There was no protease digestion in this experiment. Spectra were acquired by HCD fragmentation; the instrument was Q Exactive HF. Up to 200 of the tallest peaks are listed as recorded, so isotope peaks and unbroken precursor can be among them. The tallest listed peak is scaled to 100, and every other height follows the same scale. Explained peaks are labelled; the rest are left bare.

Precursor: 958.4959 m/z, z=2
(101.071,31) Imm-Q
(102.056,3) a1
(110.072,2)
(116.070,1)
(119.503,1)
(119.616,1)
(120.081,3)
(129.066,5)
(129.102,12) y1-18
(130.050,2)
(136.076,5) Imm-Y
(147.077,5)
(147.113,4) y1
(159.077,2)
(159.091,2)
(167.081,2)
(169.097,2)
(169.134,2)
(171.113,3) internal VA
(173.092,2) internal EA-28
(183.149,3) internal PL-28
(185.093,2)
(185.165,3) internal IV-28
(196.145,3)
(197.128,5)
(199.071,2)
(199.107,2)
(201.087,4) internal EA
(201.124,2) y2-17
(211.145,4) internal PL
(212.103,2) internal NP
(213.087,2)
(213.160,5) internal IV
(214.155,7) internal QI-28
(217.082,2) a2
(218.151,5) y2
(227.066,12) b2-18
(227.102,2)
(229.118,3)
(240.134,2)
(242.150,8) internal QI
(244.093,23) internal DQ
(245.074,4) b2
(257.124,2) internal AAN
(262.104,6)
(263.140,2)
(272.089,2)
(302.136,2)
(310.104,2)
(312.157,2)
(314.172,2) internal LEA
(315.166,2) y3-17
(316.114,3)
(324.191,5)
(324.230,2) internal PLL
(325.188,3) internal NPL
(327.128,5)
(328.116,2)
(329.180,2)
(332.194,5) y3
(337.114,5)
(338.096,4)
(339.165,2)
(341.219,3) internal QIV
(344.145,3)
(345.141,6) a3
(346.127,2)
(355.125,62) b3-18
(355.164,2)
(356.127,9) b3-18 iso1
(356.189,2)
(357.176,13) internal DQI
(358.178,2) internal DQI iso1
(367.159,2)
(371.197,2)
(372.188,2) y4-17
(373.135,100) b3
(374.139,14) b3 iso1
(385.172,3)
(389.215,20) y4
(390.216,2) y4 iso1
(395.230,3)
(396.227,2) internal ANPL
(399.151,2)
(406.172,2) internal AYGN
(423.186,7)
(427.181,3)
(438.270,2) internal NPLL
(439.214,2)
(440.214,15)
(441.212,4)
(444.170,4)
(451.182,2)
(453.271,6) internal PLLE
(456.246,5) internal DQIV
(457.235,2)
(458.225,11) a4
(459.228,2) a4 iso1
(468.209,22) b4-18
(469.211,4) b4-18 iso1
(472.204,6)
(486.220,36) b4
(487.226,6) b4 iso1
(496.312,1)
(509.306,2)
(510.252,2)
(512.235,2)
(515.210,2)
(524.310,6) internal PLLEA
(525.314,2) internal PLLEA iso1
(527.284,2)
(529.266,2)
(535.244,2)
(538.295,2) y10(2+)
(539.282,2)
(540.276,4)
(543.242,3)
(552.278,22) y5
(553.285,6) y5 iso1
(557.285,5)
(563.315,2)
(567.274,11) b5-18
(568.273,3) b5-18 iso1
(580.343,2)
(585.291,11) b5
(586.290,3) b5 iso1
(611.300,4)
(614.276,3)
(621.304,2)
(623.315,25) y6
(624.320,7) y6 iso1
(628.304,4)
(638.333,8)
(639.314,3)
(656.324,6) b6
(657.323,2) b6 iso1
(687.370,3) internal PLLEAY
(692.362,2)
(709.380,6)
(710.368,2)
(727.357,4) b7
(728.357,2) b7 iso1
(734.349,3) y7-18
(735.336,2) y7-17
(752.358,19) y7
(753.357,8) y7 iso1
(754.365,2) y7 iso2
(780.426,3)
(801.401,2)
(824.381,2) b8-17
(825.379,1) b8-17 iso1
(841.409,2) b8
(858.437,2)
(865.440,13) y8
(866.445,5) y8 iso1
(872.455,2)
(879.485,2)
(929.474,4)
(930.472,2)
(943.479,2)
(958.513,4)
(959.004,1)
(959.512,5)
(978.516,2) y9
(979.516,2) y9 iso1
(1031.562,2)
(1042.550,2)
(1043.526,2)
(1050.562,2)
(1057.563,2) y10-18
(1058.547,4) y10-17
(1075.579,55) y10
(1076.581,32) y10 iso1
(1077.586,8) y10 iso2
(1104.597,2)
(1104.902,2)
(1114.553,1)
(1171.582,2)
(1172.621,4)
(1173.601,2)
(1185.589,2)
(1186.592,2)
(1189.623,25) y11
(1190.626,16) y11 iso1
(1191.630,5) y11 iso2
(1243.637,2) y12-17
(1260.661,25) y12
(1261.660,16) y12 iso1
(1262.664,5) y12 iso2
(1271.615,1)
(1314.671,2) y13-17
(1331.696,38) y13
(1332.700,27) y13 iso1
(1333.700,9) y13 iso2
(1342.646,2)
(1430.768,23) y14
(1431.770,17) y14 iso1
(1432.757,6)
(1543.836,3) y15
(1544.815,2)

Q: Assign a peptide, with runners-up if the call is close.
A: {"EDQIVAANPLLEAYGNAK": 0.99}

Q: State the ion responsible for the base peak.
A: The ion b3 accounts for m/z 373.135: the first 3 residues (EDQ), charge 1+.

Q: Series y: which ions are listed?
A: y1, y2, y3, y4, y5, y6, y7, y8, y9, y10, y11, y12, y13, y14 and y15.